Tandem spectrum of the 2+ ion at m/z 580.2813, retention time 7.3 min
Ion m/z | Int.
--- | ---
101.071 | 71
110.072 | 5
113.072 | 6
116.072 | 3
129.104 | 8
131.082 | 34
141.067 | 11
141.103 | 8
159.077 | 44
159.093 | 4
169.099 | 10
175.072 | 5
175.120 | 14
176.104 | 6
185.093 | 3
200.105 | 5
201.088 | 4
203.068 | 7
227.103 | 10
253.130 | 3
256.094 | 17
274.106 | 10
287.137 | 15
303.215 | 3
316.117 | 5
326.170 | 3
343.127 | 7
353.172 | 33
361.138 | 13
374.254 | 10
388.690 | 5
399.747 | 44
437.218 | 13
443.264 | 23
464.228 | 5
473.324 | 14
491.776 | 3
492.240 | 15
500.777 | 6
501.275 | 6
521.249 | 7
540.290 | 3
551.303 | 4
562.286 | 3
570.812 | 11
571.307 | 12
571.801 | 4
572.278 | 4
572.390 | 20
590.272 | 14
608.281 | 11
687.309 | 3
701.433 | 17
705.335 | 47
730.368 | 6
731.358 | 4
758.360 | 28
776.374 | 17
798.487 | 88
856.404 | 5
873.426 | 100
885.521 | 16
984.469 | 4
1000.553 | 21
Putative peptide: SAQPAPSGPNHP, probability 0.99
Mods: none | Theoretical neutral mass: 1158.5418 Da | Error: +5.4 ppm | Explained intensity: 54% | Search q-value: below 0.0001 | Source protein: TVP38/TMEM64 family membrane protein (C3Y92_17635, A0A4P6HQA7) | Position in protein: 231-242 | Observed mass: 1158.548 Da | Residues whose order the peaks leave open: S1-A2, P9-N10
Annotated peaks:
m/z 873.426: y9+
m/z 101.071: imm. Q
m/z 705.335: y7+
m/z 159.077: b2+
m/z 131.082: a2+
m/z 353.172: y7++
m/z 758.360: y8-H2O+
m/z 776.374: y8+
m/z 287.137: b3+
m/z 492.240: y10-H2O++
m/z 590.272: y6-H2O+
m/z 437.218: y9++
m/z 141.067: b2-H2O+
m/z 608.281: y6+
m/z 169.099: internal PA
m/z 141.103: internal PA-CO
m/z 521.249: y5+
m/z 464.228: y4+
m/z 110.072: imm. H
m/z 388.690: y8++
m/z 856.404: y9-NH3+
m/z 200.105: internal AQ
m/z 984.469: y10-NH3+
m/z 116.072: y1+
m/z 253.130: y2+
m/z 185.093: internal PS

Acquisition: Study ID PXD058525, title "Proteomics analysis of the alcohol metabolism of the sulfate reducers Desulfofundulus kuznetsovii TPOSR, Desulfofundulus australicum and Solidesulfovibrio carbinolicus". Conditions of this sample: material: cells; genotype: wild type; treatment: electron donor: ethanol; dose: 20 mM; medium: sulfate basal medium with cobalt and vitamin B12; time: mid-exponential phase. The proteins were cleaved with trypsin. Spectra were acquired by HCD fragmentation; the instrument was Orbitrap Exploris 480.